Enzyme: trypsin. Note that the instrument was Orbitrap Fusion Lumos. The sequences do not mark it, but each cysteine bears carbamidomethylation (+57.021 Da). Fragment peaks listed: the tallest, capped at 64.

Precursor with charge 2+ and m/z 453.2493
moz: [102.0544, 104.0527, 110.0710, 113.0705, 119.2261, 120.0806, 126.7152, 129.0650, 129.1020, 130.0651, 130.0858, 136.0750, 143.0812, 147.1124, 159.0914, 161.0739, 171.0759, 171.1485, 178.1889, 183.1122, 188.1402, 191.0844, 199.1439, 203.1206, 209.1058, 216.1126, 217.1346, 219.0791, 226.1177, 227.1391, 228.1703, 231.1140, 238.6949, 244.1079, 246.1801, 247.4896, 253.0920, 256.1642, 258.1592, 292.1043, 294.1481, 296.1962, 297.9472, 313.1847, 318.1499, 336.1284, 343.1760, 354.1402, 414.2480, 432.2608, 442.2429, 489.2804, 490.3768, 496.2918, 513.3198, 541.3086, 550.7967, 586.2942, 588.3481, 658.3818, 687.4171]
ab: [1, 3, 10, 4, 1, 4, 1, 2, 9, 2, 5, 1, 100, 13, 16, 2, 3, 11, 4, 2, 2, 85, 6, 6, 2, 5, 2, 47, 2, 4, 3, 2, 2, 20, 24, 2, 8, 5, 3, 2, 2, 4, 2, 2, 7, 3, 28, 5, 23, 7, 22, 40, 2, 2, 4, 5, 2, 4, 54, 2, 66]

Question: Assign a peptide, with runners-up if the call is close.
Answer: SMVVGWVK 99%

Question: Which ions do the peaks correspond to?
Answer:
104.0527,imm M
129.1020,y1-H2O
130.0858,y1-NH3
147.1124,y1
159.0914,imm W
171.1485,int VV-CO
191.0844,a2
199.1439,int VV
203.1206,int MV-CO
216.1126,int GW-CO
219.0791,b2
228.1703,y2-H2O
231.1140,int MV
244.1079,int GW
246.1801,y2
256.1642,int VVG
318.1499,b3
343.1760,int VGW
414.2480,y3-H2O
432.2608,y3
442.2429,int VVGW
489.2804,y4
588.3481,y5
687.4171,y6

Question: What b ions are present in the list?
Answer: b2 and b3.